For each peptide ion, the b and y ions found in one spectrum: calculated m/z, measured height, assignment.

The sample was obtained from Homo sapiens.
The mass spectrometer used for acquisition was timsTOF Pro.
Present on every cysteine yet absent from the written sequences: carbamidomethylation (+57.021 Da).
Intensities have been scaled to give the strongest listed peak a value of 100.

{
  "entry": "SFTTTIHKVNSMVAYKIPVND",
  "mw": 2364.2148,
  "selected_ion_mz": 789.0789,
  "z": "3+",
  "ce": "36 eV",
  "msms": [[336.155, 32, "b3"], [444.209, 48, "y4"], [674.340, 68, "b12^2+"], [675.840, 58, "y12^2+"], [685.388, 58, "y6"], [788.394, 66, "b7"], [789.421, 72, "y14^2+"], [848.451, 50, "y7"], [857.951, 33, "y15^2+"], [919.488, 47, "y8"], [961.514, 100, "b17^2+"], [1015.557, 15, "b9"], [1018.557, 31, "y9"], [1059.574, 67, "b19^2+"], [1129.600, 22, "b10"]]
}

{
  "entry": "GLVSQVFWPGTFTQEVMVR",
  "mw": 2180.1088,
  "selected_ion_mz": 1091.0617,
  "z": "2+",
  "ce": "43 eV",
  "msms": [[405.228, 100, "y3"], [485.272, 46, "b5"], [584.340, 50, "b6"], [633.339, 62, "y5"], [731.409, 77, "b7"], [862.445, 27, "y7"], [917.488, 31, "b8"], [1009.514, 36, "y8"], [1014.541, 42, "b9"], [1071.562, 12, "b10"], [1167.583, 59, "y10"], [1172.610, 47, "b11"], [1264.635, 34, "y11"], [1450.715, 72, "y12"], [1597.783, 42, "y13"]]
}

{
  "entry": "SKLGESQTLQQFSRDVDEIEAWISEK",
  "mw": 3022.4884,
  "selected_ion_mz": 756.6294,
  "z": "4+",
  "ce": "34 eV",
  "msms": [[258.145, 69, "b5^2+"], [276.155, 60, "y2"], [363.187, 20, "y3"], [416.214, 56, "b8^2+"], [431.719, 51, "y7^2+"], [472.756, 60, "b9^2+"], [476.271, 46, "y4"], [536.785, 45, "b10^2+"], [662.351, 51, "y5"], [674.349, 100, "b12^2+"], [717.343, 58, "y12^2+"], [733.388, 55, "y6"], [831.421, 6, "b8"], [838.910, 23, "y14^2+"], [853.429, 54, "b15^2+"], [862.430, 58, "y7"], [902.963, 42, "b16^2+"], [944.505, 37, "b9"], [960.477, 32, "b17^2+"], [975.515, 63, "y8"], [976.473, 53, "y16^2+"], [1024.998, 92, "b18^2+"], [1040.503, 46, "y17^2+"], [1081.540, 62, "b19^2+"], [1104.557, 42, "y9"], [1147.569, 75, "y19^2+"], [1181.580, 46, "b21^2+"], [1200.622, 38, "b11"], [1219.584, 26, "y10"]]
}

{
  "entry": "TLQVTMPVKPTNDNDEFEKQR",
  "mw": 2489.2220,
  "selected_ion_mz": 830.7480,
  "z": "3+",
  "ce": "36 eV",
  "msms": [[442.266, 100, "b4"], [533.252, 71, "y8^2+"], [674.354, 31, "b6"], [707.383, 28, "y5"], [810.884, 77, "y13^2+"], [908.945, 49, "y15^2+"], [974.465, 51, "y16^2+"], [1024.989, 61, "y17^2+"], [1074.523, 39, "y18^2+"], [1138.552, 59, "y19^2+"], [1180.523, 6, "y9"]]
}

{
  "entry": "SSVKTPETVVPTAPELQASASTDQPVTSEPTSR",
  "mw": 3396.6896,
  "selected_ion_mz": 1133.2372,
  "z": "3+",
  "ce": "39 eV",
  "msms": [[460.251, 44, "y4"], [514.785, 52, "b10^2+"], [676.326, 38, "y6"], [777.374, 42, "y7"], [918.491, 41, "b18^2+"], [929.494, 75, "b9"], [973.495, 28, "y9"], [997.526, 35, "b20^2+"], [1028.562, 38, "b10"], [1091.566, 5, "b22^2+"], [1101.553, 33, "y10"], [1185.575, 53, "y23^2+"], [1213.108, 63, "b24^2+"], [1216.580, 44, "y11"], [1226.663, 27, "b12"], [1311.169, 26, "b26^2+"], [1405.209, 100, "b28^2+"], [1475.697, 5, "y14"]]
}

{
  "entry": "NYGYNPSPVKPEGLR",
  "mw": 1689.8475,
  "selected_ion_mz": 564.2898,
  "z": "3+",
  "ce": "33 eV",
  "msms": [[278.114, 30, "b2"], [288.203, 36, "y2"], [345.224, 49, "y3"], [350.211, 50, "y6^2+"], [448.272, 77, "y8^2+"], [474.267, 22, "y4"], [491.788, 47, "y9^2+"], [540.314, 52, "y10^2+"], [571.320, 100, "y5"], [597.336, 41, "y11^2+"], [609.301, 27, "b11^2+"], [678.867, 66, "y12^2+"], [699.415, 19, "y6"], [707.378, 48, "y13^2+"], [798.483, 22, "y7"], [895.536, 23, "y8"], [982.568, 54, "y9"], [1079.621, 34, "y10"], [1193.664, 19, "y11"]]
}

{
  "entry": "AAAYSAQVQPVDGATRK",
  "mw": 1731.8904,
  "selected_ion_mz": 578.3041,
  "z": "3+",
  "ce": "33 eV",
  "msms": [[238.153, 6, "y4^2+"], [422.238, 92, "y8^2+"], [532.320, 75, "y5"], [599.831, 100, "y11^2+"], [647.347, 34, "y6"], [663.310, 43, "b7"], [678.865, 38, "y13^2+"], [760.397, 48, "y14^2+"], [762.378, 56, "b8"], [843.468, 47, "y8"], [890.437, 51, "b9"], [971.527, 39, "y9"], [1070.595, 29, "y10"], [1356.723, 31, "y13"]]
}

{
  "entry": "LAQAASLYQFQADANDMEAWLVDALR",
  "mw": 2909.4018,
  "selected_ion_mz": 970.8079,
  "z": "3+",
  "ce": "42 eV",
  "msms": [[288.203, 71, "y2"], [455.261, 41, "b5"], [474.267, 46, "y4"], [573.336, 52, "y5"], [655.377, 79, "b7"], [686.420, 8, "y6"], [752.367, 47, "y13^2+"], [818.441, 100, "b8"], [872.499, 28, "y7"], [943.536, 28, "y8"], [946.499, 39, "b9"], [1046.991, 67, "y18^2+"], [1093.568, 30, "b10"], [1292.663, 37, "b12"]]
}

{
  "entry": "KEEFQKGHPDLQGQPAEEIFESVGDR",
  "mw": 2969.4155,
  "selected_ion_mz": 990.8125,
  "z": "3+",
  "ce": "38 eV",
  "msms": [[267.138, 80, "y5^2+"], [533.268, 42, "y5"], [626.296, 55, "y11^2+"], [655.330, 71, "b11^2+"], [662.310, 62, "y6"], [662.314, 69, "b5"], [790.409, 99, "b6"], [922.463, 64, "y8"], [960.466, 54, "b17^2+"], [984.490, 47, "b8"], [1051.505, 41, "y9"], [1155.062, 100, "y21^2+"], [1155.063, 55, "b20^2+"], [1219.091, 65, "y22^2+"], [1219.585, 20, "b21^2+"], [1251.585, 77, "y11"], [1312.635, 13, "b23^2+"]]
}

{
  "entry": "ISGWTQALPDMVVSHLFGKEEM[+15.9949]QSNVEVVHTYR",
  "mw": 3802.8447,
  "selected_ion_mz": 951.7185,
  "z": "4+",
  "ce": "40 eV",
  "msms": [[258.145, 81, "b3"], [338.182, 82, "y2"], [444.224, 81, "b4"], [452.238, 100, "y7^2+"], [558.793, 9, "y9^2+"], [602.309, 74, "y10^2+"], [675.357, 83, "y5"], [744.367, 93, "b7"], [804.378, 44, "y13^2+"], [857.452, 42, "b8"], [868.445, 72, "b16^2+"], [941.980, 9, "b17^2+"], [961.457, 86, "y16^2+"], [1002.537, 36, "y8"], [1034.991, 90, "y17^2+"], [1203.612, 24, "y10"]]
}

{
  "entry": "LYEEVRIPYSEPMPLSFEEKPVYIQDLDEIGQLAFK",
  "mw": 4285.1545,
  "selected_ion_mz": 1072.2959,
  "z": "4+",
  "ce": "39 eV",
  "msms": [[294.181, 36, "y2"], [452.250, 80, "b7^2+"], [478.302, 60, "y4"], [606.361, 92, "y5"], [625.824, 80, "b10^2+"], [663.382, 47, "y6"], [688.856, 60, "y12^2+"], [690.346, 52, "b11^2+"], [738.872, 94, "b12^2+"], [776.466, 58, "y7"], [790.409, 87, "b6"], [804.392, 100, "b13^2+"], [852.919, 56, "b14^2+"], [903.493, 38, "b7"], [905.509, 98, "y8"], [952.977, 56, "b16^2+"], [1020.536, 28, "y9"], [1053.560, 71, "y18^2+"], [1235.131, 59, "y21^2+"], [1248.647, 77, "y11"], [1340.199, 8, "y23^2+"], [1376.706, 68, "y12"], [1379.684, 31, "b11"], [1399.193, 53, "b23^2+"], [1455.735, 44, "b24^2+"], [1607.777, 27, "b13"], [1691.334, 7, "b28^2+"]]
}

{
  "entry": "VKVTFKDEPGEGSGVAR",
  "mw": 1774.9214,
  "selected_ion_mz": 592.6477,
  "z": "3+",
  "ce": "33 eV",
  "msms": [[402.246, 42, "y4"], [415.212, 100, "y9^2+"], [546.299, 89, "y6"], [601.294, 75, "y12^2+"], [674.828, 86, "y13^2+"], [675.342, 31, "y7"], [716.359, 62, "b14^2+"], [725.352, 80, "y14^2+"], [732.363, 57, "y8"], [765.894, 86, "b15^2+"], [774.886, 81, "y15^2+"], [818.477, 44, "b7"], [829.416, 95, "y9"], [838.934, 75, "y16^2+"], [947.520, 38, "b8"], [958.459, 40, "y10"], [1073.486, 54, "y11"], [1201.581, 45, "y12"]]
}